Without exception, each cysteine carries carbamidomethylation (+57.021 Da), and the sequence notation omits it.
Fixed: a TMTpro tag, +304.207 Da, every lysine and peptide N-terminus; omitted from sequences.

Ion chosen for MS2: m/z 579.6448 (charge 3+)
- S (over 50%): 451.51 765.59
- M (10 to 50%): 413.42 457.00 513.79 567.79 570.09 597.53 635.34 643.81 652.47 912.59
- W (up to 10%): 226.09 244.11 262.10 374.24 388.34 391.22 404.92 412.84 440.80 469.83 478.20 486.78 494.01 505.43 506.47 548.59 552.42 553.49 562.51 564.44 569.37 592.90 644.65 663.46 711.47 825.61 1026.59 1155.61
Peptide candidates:
1. TMDIFNEMK - confident
Modifications: only the fixed ones; Calculated monoisotopic mass: 1735.9134 Da; Share of listed intensity explained: 65%; Bond coverage: 6 of 8; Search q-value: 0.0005; Source protein: Reticulon-4 (Rtn4, Q99P72); Location: 348-356; Protein's organism: Mus musculus; Neutral mass: 1735.913 Da; Order not shown by the fragments: T1-D3
Fragment ions:
ion	m/z
y1	451.51
b4	765.59
b8²⁺	643.81
b5	912.59
b6²⁺	513.79
b5²⁺	457.00
y4²⁺	413.42
b3	652.47
y3	711.47
y5-H2O²⁺ or y5-NH3²⁺	478.20
b7-H2O²⁺	569.37
y4	825.61
y5²⁺	486.78
b6	1026.59
b7	1155.61
y2-H2O	564.44

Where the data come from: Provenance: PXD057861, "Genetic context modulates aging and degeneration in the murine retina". The sample under study is from Mus musculus. Peptides were produced with trypsin as the protease. The spectra come from Orbitrap Eclipse, and fragmentation was by CID. Expect fragment mass errors of up to 0.5 m/z.